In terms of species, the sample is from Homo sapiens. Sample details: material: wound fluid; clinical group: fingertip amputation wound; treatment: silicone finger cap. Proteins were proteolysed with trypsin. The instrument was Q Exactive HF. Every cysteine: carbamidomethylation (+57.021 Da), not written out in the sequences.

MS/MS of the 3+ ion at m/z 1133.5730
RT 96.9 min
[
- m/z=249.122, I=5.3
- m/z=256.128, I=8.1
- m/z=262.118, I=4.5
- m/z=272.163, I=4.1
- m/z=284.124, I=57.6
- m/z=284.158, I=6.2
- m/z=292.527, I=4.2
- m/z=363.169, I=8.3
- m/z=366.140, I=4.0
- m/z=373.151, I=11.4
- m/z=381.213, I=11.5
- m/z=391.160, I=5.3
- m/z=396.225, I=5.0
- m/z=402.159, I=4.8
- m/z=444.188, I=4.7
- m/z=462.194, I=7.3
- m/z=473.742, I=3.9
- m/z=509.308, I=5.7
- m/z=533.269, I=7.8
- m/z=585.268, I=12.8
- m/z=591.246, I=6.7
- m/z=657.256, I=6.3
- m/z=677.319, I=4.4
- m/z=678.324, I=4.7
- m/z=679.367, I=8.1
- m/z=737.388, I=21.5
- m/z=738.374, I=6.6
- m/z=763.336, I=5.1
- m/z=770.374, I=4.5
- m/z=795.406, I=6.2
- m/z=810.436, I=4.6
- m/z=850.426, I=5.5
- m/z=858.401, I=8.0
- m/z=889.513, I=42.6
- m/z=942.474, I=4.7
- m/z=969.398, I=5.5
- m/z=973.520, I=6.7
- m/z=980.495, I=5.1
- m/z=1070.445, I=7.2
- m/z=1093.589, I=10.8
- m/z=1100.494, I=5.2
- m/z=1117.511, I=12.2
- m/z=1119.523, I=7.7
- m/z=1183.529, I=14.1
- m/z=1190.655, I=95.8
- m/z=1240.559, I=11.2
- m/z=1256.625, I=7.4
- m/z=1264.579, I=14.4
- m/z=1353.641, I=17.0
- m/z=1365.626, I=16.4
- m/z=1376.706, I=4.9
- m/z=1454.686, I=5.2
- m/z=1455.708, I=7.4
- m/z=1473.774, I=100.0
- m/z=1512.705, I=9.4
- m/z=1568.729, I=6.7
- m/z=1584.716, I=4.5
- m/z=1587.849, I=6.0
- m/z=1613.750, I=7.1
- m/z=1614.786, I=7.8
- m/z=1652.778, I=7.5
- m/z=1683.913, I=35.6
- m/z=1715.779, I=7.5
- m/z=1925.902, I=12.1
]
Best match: SQGEKEM[Oxidation]YTLGITNFPIPGEPGFPLNAIYAK (99%)
Modifications: oxidation on M7
Calculated monoisotopic mass: 3397.6904 Da
Backbone bonds with an ion: 16 of 30
Species: Homo sapiens
Neutral mass: 3397.697 Da
Assigned peaks: y14 at 1473.774; y11 at 1190.655; int PGE at 284.124; y8 at 889.513; y16 at 1683.913; y14²⁺ at 737.388; b12 at 1353.641; b10 at 1183.529; int PGEPGF at 585.268; b17 at 1925.902; y3 at 381.213; b11 at 1240.559; y10 at 1093.589; int TNF at 363.169; y6 at 679.367; b15²⁺ at 858.401; b15 at 1715.779; b9 at 1070.445; b14 at 1568.729; int PLNAI at 509.308; b8 at 969.398; b13 at 1454.686; int PLNA at 396.225; y13 at 1376.706; b4 at 402.159; int NF at 262.118; b12²⁺ at 677.319